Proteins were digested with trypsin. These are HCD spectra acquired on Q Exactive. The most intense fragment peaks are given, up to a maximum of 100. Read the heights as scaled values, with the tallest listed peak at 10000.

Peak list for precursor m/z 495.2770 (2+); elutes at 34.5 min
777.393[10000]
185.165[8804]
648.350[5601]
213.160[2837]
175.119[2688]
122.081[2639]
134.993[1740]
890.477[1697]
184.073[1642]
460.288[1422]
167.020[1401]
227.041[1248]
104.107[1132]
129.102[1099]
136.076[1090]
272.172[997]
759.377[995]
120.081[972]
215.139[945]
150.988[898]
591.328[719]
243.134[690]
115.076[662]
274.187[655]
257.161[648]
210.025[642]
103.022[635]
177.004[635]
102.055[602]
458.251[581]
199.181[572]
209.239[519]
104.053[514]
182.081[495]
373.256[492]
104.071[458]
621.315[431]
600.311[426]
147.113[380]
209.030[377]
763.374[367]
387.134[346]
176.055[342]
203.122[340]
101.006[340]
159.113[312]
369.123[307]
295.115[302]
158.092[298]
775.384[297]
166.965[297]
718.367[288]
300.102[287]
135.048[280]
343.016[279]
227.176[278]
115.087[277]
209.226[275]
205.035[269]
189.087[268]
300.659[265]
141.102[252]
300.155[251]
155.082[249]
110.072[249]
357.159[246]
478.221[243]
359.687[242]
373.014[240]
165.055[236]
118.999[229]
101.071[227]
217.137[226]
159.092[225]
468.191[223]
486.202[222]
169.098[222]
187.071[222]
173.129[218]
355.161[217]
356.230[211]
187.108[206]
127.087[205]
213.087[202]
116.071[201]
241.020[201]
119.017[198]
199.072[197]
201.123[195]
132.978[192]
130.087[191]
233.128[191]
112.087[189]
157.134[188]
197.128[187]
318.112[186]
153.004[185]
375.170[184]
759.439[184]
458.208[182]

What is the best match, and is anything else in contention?
VLEGMSVVR [high]

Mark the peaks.
- y1, 175.119
- y2, 274.187
- y3, 373.256
- y4, 460.288
- y5, 591.328
- y6, 648.350
- y7, 777.393
- y8, 890.477
- b2, 213.160
- y1-NH3, 158.092
- y2-NH3, 257.161
- y3-NH3, 356.230
- y7-H2O, 759.377
- a2, 185.165
- internal SV-CO, 159.113
- internal SV-H2O, 169.098
- internal EG, 187.071
- internal SV, 187.108
- internal LE-CO, 215.139
- internal LE, 243.134
- internal EGM-H2O, 300.102
- internal LEG, 300.155
- internal EGM, 318.112
- internal GMSV, 375.170
- immonium E, 102.055
- immonium M, 104.053
- immonium R-NH3, 112.087